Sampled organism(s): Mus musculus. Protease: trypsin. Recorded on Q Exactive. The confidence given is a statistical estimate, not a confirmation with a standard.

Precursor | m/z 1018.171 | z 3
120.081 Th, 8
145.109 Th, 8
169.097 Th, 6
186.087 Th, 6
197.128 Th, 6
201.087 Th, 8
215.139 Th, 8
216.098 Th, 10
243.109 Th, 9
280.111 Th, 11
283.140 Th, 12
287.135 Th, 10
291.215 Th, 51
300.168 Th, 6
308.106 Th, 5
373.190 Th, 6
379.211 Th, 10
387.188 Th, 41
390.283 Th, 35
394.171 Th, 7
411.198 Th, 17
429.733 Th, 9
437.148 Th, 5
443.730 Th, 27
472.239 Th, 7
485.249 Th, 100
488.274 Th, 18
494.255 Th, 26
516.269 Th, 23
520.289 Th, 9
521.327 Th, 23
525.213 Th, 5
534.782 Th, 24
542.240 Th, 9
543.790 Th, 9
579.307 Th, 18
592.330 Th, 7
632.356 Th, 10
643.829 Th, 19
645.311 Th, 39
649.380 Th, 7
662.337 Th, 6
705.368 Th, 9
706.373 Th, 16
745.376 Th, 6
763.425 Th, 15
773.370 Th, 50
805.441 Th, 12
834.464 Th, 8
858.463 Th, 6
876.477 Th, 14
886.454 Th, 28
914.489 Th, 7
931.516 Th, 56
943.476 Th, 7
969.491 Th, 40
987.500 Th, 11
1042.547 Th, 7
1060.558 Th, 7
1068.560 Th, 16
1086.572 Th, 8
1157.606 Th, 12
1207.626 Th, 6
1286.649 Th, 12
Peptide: [iTRAQ4plex]-AYHEQLTVAEITNAC[Carbamidomethyl]FEPANQMVK[iTRAQ4plex] [firm]
Mods: an iTRAQ 4-plex tag on the N-terminus, carbamidomethylation on C15 and an iTRAQ 4-plex tag on K24 | Elemental formula: C128[13C]6H210N34[15N]2O41S2 | Theoretical neutral mass: 3051.5038 Da | Backbone bonds with an ion: 18 of 23 | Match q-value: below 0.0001 | Protein: Tubulin alpha-1C chain (Tuba1c, P68373)
Marked peaks: 485.249 b_7-18^2+, 931.516 y_7, 291.215 y_1, 773.370 b_5, 387.188 b_5^2+, 969.491 b_7-18, 645.311 b_4, 390.283 y_2, 886.454 b_6, 443.730 b_6^2+, 494.255 b_7^2+, 534.782 b_8-18^2+, 516.269 b_3, 521.327 y_3, 643.829 b_10^2+, 579.307 b_9^2+, 488.274 a_3, 411.198 internal PANQ, 1068.560 b_8-18, 763.425 y_5, 1286.649 b_10, 283.140 internal PAN, 1157.606 b_9, 280.111 internal C[Carbamidomethyl]F-28, 987.500 b_7, 287.135 internal TNA, 379.211 b_2, 632.356 y_4-17, 216.098 internal TN, 542.240 internal PANQM, 543.790 b_8^2+, 243.109 internal NQ, 834.464 y_6, 201.087 internal AE, 1086.572 b_8, 145.109 whole tag, 120.081 Imm-F, 215.139 internal LT, 472.239 internal EQLT, 914.489 y_7-17, 1042.547 y_8-18, 649.380 y_4, 1060.558 y_8, 169.097 internal PA, 745.376 a_5, 858.463 a_6, 186.087 internal NA, 197.128 internal LT-18, 1207.626 y_9, 437.148 internal C[Carbamidomethyl]FE, 308.106 internal C[Carbamidomethyl]F